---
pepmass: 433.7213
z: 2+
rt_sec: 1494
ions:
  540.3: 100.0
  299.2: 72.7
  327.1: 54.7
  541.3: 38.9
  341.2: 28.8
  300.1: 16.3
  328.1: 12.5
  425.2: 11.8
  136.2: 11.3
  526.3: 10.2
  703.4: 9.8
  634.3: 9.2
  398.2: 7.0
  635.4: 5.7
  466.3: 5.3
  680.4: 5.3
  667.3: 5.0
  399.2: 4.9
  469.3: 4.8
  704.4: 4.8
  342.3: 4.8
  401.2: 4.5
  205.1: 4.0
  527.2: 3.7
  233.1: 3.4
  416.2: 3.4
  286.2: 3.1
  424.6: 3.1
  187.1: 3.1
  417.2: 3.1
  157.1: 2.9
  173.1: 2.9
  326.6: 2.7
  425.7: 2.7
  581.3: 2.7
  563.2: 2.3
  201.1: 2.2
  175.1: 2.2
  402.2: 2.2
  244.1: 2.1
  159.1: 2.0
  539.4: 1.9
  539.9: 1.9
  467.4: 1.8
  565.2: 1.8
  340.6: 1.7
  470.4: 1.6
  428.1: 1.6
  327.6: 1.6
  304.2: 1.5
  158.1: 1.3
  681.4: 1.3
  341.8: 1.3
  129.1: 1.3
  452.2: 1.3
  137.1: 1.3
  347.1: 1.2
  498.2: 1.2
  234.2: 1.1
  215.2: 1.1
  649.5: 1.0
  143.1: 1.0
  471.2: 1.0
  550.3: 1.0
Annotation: [(244.1, "y(2)"), (341.2, "y(3)"), (469.3, "y(4)"), (540.3, "y(5)"), (703.4, "y(6)"), (327.1, "b(2)"), (398.2, "b(3)"), (526.3, "b(4)"), (299.2, "a(2)"), (470.4, "y(4) isotope"), (527.2, "b(4) isotope"), (541.3, "y(5) isotope"), (704.4, "y(6) isotope")]
Call: YYAQPPK
Confidence: 0.99
Next best: -
Formula: C42H59N9O11
Calculated monoisotopic mass: 865.4334 Da
Precursor error: -6.2 ppm
Explained intensity: 66%
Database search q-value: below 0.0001
Protein match: Nitrate/nitrite transporter (AB1Y20_018069, A0AB34JQH5)
Protein positions: 329-335
Organism: Prymnesium parvum
Neutral mass: 865.428 Da

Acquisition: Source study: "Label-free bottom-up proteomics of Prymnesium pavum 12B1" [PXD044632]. Organism: Prymnesium parvum. Proteins were subjected to digestion with trypsin. Peptides were fragmented with CID and the spectra were recorded on Orbitrap Fusion. Fragment m/z values are accurate only to about 0.5.